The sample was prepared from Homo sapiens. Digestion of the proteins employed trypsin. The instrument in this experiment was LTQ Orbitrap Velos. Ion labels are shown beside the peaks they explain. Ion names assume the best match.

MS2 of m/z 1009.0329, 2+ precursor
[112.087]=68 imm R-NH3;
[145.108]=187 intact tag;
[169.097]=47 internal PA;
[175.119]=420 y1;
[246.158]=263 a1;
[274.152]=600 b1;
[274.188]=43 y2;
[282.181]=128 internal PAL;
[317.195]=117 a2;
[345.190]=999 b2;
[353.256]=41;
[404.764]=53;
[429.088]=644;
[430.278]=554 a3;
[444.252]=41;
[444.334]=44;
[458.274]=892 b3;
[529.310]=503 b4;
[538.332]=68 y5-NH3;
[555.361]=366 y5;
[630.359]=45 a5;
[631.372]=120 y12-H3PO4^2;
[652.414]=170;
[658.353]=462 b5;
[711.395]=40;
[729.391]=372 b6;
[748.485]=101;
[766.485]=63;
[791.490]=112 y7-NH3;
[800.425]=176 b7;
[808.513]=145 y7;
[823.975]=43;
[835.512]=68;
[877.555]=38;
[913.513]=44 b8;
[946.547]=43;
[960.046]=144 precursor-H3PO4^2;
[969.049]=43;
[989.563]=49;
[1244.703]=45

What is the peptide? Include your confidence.
* (+144.10)-EALAEAALES(+79.97)PRPALVR (confidence 0.99)

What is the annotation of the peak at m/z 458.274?
That peak, m/z 458.274, is b3: the first 3 residues (EAL), charge 1+.

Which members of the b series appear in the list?
b1, b2, b3, b4, b5, b6, b7 and b8.

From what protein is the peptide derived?
Na(+)/H(+) exchange regulatory cofactor NHE-RF1 (NHERF1, O14745), residues 271 to 287.

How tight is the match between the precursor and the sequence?
The error is -0.7 ppm, given a calculated m/z of 1009.0336.